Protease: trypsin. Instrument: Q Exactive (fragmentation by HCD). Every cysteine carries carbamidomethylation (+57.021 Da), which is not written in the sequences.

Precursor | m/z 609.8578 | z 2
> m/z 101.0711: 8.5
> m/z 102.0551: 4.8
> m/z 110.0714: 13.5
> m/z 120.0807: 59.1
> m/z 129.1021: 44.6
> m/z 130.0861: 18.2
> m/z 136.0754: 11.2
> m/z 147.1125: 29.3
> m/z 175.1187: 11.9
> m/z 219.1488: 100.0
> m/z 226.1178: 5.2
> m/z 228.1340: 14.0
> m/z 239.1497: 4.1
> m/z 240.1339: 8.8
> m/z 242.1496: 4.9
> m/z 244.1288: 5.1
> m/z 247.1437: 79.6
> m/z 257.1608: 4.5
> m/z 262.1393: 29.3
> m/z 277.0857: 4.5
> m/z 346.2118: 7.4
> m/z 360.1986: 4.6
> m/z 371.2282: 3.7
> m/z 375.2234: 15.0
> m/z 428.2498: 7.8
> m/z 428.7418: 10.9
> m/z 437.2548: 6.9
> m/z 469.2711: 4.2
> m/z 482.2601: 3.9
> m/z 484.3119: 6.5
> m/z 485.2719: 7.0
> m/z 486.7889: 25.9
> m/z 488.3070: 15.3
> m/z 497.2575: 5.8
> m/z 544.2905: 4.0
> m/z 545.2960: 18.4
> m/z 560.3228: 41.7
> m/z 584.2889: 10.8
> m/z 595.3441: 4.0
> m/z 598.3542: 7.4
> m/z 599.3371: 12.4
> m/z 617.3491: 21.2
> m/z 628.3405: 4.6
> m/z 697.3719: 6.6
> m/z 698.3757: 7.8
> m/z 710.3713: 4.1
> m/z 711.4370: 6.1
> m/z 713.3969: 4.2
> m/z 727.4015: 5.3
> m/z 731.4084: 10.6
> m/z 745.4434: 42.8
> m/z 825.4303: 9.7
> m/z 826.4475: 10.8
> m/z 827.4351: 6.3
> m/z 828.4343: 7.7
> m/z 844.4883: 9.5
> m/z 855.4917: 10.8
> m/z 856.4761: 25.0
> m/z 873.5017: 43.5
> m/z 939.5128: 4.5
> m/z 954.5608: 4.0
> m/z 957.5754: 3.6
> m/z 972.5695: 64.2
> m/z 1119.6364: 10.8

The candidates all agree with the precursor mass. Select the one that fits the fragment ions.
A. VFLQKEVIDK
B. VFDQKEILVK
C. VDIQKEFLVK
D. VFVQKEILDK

D, namely VFVQKEILDK. Matched b and y ions: 10 for A, 6 for B, 4 for C and 17 for D.

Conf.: firm, 99%
Ion assignments: imm. Q = 101.0711; imm. E = 102.0551; imm. F = 120.0807; y1-H2O = 129.1021; y1-NH3 = 130.0861; y1 = 147.1125; a2 = 219.1488; int(VQ) = 228.1340; y2-H2O = 244.1288; b2 = 247.1437; int(QK) = 257.1608; y2 = 262.1393; b3 = 346.2118; int(KEI) = 371.2282; y3 = 375.2234; y7-H2O++ = 428.2498; y7-NH3++ = 428.7418; y7++ = 437.2548; int(KEIL) = 484.3119; int(VQKE) = 485.2719; y8++ = 486.7889; y4 = 488.3070; y9++ = 560.3228; y5-H2O = 599.3371; y5 = 617.3491; b6-H2O = 713.3969; b6 = 731.4084; y6 = 745.4434; b7 = 844.4883; y7-H2O = 855.4917; y7-NH3 = 856.4761; y7 = 873.5017; y8-H2O = 954.5608; b8 = 957.5754; y8 = 972.5695; y9 = 1119.6364